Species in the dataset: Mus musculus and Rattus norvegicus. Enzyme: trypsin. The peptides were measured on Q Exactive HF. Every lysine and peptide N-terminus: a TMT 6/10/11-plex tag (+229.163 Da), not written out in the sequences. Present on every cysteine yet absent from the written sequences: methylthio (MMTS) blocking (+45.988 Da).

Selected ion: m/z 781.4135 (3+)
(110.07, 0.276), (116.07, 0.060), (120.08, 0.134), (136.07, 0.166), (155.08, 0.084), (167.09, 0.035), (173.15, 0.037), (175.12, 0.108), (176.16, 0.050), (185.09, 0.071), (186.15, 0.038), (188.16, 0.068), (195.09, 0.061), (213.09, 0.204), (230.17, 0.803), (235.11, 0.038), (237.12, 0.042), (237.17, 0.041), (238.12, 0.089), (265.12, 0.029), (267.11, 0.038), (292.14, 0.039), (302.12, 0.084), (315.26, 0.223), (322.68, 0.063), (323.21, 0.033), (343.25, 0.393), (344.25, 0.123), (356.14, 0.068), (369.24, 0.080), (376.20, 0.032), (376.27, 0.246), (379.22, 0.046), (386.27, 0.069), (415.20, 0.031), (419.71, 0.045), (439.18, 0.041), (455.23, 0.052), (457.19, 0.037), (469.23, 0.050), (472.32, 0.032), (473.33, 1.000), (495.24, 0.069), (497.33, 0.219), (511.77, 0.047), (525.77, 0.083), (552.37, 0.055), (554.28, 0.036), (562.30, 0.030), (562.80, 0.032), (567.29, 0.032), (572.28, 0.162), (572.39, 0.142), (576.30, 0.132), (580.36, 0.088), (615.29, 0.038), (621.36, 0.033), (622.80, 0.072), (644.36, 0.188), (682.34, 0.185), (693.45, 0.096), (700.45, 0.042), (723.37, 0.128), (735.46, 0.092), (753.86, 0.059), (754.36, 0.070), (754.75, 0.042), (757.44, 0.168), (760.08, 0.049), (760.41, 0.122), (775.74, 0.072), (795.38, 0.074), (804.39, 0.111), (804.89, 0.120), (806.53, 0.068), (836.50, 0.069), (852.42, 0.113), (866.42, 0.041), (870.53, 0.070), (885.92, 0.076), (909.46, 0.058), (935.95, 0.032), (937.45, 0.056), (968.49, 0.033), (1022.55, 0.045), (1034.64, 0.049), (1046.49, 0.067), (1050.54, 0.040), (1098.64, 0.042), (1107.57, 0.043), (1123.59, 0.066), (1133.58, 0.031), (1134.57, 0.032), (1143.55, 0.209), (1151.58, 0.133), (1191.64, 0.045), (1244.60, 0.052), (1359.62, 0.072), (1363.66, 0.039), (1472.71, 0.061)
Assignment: IPGM[+15.9949]LIIDTPGHESFSNLR
Chance of being right: 99%
Modified residues: oxidation on M4
Formula: C101[13C]4H169N26[15N]O31S
Calculated monoisotopic mass: 2341.2303 Da
Explained intensity: 44%
Cleavages seen: 13 of 18
Observed mass: 2341.219 Da
Marked peaks: 230.17 [intact tag] | 343.25 [b1] | 110.07 [imm H] | 315.26 [a1] | 497.33 [b3] | 1143.55 [y10] | 644.36 [b4] | 757.44 [b5] | 572.28 [y10^2] | 120.08 [imm F] | 723.37 [y6] | 760.41 [precursor-CH4SO^3 isotope] | 852.42 [y7] | 175.12 [y1] | 693.45 [b5-CH4SO] | 580.36 [b4-CH4SO] | 302.12 [internal-PGM[+15.9949]] | 622.80 [y11^2] | 1359.62 [y12] | 775.74 [precursor-NH3^3] | 870.53 [b6] | 495.24 [y8^2] | 806.53 [b6-CH4SO] | 1046.49 [y9] | 1472.71 [y13] | 1244.60 [y11] | 760.08 [precursor-CH4SO^3] | 1034.64 [b8-CH4SO] | 1098.64 [b8] | 292.14 [internal-PGH] | 415.20 [internal-PGM[+15.9949]L]